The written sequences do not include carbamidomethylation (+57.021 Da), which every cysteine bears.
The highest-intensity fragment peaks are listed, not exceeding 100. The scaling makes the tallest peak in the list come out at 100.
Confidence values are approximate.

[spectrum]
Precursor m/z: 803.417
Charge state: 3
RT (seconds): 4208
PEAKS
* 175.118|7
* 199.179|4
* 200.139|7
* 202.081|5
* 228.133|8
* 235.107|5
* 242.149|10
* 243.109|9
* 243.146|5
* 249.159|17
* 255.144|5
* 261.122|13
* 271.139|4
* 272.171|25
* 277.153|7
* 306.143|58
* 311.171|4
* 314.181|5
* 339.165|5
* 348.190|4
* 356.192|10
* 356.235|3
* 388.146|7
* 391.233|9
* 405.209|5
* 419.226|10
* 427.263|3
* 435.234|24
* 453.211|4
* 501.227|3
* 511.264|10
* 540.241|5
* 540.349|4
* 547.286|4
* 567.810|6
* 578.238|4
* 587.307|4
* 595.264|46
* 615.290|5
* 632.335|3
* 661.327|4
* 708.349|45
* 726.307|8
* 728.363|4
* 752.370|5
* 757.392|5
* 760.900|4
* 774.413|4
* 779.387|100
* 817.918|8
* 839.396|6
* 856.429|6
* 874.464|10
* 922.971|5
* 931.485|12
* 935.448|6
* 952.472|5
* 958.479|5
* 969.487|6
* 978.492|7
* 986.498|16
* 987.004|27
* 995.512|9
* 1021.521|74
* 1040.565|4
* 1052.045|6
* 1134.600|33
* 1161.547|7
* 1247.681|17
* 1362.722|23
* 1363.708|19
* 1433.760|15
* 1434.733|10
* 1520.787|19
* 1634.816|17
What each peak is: 175.118: y1 +R, 272.171: y2 +P, 435.234: y3 +Y, 595.264: y4 +C, 708.349: y5 +L, 779.387: y6 +A, 1021.521: y7 +K[+114.0429], 511.264: y7^2+, 1134.600: y8 +L, 567.810: y8^2+, 1247.681: y9 +L, 1362.722: y10 +D, 1433.760: y11 +A, 1520.787: y12 +S, 760.900: y12^2+, 1634.816: y13 +N, 817.918: y13^2+, 874.464: y14^2+ +L, 931.485: y15^2+ +N, 995.512: y16^2+ +Q, 1052.045: y17^2+ +L, 306.143: b3 +AAY, 419.226: b4 +L, 547.286: b5 +Q, 661.327: b6 +N, 774.413: b7 +L, 1161.547: b11, 255.144: y2-NH3, 578.238: y4-NH3, 752.370: y12-NH3^2+, 922.971: y15-NH3^2+, 986.498: y16-H2O^2+, 987.004: y16-NH3^2+, 757.392: b7-NH3, 978.492: b17-H2O^2+, 391.233: a4, 200.139: internal-NL-CO, 202.081: internal-NS, 228.133: internal-NL, 235.107: internal-AY, 242.149: internal-LQ, 243.109: internal-QN, 249.159: internal-YL-CO, 261.122: internal-YP, 277.153: internal-YL, 314.181: internal-K[+114.0429]A, 348.190: internal-AYL, 356.192: internal-LQN, 388.146: internal-NSAD, 405.209: internal-YLQ, 427.263: internal-LK[+114.0429]A, 540.349: internal-LLK[+114.0429]A
Best match: AAYLQNLNSADLLK[+114.0429]ALCYPR
Match probability: 99%
Alternatives: none found
PTMs: a diglycine remnant of ubiquitin on K14 | Calculated mass: 2407.2318 Da | Matched intensity: 86% | Backbone bonds with an ion: 17 of 19 | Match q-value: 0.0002 | Protein: Myosin-1 (Myh1, Q5SX40) | Species: Mus musculus | Precursor neutral mass: 2407.229 Da | Residues the ladder does not order: A1-Y3

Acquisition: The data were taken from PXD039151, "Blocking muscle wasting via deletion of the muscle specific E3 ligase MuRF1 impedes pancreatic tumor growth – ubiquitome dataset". In terms of species, the sample is from Mus musculus. The study asks whether the muscle-specific E3 ubiquitin ligase MuRF1 is required for muscle wasting caused by pancreatic cancer. Wild-type and MuRF1 knockout mice received orthotopic KPC pancreatic tumor cells or saline (sham), and tibialis anterior muscles were collected over tumor progression. This dataset covers the ubiquitinome, measured on pooled muscle samples per group. Recorded for this sample: material: tibialis anterior muscle (pooled); extract: diGly (K-ε-GG) ubiquitin remnant peptide enrichment. The protein sample was treated with trypsin for digestion. Fragmentation by HCD; spectra measured on Orbitrap Fusion Lumos.